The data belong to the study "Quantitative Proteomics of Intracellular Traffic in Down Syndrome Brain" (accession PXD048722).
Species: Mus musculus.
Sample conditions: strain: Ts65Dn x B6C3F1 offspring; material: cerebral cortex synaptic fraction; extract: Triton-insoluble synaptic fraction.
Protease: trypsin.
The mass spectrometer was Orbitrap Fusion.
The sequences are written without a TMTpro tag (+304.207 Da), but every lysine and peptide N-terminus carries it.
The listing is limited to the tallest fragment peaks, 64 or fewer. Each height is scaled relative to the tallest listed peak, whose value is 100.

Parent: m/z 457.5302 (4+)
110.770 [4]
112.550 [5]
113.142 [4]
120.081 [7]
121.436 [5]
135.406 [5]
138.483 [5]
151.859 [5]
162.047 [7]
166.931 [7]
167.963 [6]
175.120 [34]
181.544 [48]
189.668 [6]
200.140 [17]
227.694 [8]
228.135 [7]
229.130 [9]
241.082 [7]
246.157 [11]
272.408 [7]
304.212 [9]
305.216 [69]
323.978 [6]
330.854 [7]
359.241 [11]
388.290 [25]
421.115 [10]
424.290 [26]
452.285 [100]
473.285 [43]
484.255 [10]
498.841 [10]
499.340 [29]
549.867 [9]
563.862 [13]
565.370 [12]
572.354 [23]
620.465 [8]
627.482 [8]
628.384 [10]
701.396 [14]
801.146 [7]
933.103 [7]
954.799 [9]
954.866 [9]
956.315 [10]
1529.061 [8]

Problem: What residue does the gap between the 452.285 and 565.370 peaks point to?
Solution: A residue mass of 113.084, that of leucine or isoleucine (L/I), matches the observed gap of 113.085.

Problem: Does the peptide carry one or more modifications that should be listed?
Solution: No.

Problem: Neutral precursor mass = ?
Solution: 1826.092 Da, the result of (m/z minus 1.00728) times 4.

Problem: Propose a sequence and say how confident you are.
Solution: FLKEEVNIAR
Confidence: 99%

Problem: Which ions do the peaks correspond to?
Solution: 452.29 b1; 305.22 intact tag; 473.29 y4; 175.12 y1; 499.34 b3 2+; 424.29 a1; 572.35 y5; 200.14 int(NI-CO); 701.40 y6; 563.86 b4 2+; 565.37 b2; 246.16 y2; 359.24 y3; 628.38 b5 2+; 229.13 y2-NH3; 228.14 int(NI); 120.08 F immonium

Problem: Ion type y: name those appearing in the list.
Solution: y1, y2, y3, y4, y5 and y6.

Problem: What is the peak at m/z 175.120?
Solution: m/z 175.120 is y1: the last residue (R), charge 1+.